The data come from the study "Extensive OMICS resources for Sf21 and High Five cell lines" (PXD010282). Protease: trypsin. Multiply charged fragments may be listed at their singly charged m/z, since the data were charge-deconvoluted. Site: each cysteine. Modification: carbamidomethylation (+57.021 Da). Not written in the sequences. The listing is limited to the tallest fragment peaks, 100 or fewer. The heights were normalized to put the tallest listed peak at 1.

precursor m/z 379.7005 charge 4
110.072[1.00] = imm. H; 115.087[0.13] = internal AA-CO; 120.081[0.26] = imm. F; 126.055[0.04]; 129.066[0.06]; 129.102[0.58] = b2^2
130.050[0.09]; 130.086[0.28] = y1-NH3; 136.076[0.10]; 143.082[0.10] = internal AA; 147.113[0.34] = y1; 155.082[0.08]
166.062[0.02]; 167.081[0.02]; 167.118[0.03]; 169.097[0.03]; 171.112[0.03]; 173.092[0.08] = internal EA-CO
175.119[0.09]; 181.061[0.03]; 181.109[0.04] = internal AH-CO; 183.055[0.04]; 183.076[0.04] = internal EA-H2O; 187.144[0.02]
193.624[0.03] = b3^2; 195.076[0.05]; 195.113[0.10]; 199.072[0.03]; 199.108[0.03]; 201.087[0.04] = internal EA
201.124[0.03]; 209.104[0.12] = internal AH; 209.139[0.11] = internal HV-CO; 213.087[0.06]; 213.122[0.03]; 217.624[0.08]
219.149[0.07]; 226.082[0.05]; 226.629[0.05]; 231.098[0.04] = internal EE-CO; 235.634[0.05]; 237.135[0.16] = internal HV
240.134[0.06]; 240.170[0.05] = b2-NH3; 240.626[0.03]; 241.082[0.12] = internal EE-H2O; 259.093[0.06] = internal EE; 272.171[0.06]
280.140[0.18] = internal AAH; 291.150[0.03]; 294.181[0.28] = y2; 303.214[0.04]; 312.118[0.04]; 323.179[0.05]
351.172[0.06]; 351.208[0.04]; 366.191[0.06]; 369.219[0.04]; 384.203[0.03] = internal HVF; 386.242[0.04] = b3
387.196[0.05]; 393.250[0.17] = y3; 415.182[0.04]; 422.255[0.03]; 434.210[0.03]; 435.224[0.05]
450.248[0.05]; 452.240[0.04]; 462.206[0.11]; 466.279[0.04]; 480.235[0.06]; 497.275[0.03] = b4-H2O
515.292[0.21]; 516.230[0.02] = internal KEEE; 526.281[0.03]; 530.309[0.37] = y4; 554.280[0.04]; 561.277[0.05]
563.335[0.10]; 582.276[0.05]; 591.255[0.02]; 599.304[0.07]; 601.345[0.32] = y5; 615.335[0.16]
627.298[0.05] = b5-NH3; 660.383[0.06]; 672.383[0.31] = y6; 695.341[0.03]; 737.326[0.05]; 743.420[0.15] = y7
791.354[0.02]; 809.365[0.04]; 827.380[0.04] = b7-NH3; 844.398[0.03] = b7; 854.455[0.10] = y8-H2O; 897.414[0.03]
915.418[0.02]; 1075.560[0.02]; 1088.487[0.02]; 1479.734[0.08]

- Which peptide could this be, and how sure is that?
  1. KKEEEEAAAHVFK 0.99

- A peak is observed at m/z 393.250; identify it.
  The peak at m/z 393.250 is y3: the last 3 residues (VFK), charge 1+.